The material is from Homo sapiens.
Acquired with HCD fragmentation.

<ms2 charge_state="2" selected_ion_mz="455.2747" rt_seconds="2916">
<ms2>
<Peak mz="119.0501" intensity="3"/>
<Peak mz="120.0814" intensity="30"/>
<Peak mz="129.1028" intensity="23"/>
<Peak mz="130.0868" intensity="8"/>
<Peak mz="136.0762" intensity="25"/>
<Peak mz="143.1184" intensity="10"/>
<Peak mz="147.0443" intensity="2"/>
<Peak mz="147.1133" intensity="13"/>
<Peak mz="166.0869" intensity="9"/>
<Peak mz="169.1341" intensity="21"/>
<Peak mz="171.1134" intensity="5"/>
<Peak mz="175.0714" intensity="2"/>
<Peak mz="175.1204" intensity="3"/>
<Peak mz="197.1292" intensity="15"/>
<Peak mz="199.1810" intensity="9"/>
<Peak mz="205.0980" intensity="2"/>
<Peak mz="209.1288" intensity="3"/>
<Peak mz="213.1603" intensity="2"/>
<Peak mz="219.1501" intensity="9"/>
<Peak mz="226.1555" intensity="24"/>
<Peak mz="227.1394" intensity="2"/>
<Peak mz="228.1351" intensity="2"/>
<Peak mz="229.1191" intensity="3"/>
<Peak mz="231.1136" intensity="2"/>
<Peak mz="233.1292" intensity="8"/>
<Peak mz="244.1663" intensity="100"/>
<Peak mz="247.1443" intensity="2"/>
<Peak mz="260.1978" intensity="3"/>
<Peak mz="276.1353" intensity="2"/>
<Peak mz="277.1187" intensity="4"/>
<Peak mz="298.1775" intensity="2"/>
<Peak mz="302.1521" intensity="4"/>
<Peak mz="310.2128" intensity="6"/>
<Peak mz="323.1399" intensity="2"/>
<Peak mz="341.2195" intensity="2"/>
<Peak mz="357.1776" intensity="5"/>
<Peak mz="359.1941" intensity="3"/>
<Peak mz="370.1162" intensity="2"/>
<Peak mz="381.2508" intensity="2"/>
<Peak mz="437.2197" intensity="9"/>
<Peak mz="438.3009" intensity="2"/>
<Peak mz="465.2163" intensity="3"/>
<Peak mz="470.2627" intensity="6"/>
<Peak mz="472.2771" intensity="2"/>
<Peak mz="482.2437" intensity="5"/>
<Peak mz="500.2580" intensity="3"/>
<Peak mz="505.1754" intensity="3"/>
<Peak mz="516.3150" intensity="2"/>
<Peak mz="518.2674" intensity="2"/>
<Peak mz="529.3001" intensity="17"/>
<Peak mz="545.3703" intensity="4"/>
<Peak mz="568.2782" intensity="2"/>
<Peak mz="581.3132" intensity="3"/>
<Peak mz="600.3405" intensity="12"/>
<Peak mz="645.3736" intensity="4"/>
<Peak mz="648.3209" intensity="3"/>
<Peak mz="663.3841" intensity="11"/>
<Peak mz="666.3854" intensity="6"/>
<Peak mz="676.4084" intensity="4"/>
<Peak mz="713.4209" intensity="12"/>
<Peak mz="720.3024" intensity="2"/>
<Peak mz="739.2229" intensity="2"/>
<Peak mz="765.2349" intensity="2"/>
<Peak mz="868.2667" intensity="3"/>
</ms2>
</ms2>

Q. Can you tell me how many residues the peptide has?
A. The peptide is 9 residues long.

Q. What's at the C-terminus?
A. K = lysine.

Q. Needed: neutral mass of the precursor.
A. Using (m/z − 1.00728) × 2, the mass is 908.535 Da.

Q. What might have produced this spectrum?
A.
- PVIAGLDPK (confidence 0.99)

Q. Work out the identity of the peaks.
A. y2 (244.1663) | y2-H2O (226.1555) | y1-H2O (129.1028) | a2 (169.1341) | y5 (529.3001) | b2 (197.1292) | y1 (147.1133) | y6 (600.3405) | y7 (713.4209) | internal GL-CO (143.1184) | y1-NH3 (130.0868) | b7 (666.3854) | b3 (310.2128) | internal GL (171.1134) | internal AGLD (357.1776) | y3 (359.1941) | internal LD (229.1191) | y2-NH3 (227.1394) | b4 (381.2508) | internal VI (213.1603) | y4 (472.2771) | internal VIAG (341.2195)

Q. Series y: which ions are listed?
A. y1, y2, y3, y4, y5, y6 and y7.

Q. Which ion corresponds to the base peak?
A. The peak at m/z 244.1663 belongs to y2, i.e. the last 2 residues (PK), charge 1+.

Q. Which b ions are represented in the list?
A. b2, b3, b4 and b7.

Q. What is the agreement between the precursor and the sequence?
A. The error is +1.9 ppm relative to the theoretical m/z of 455.2738.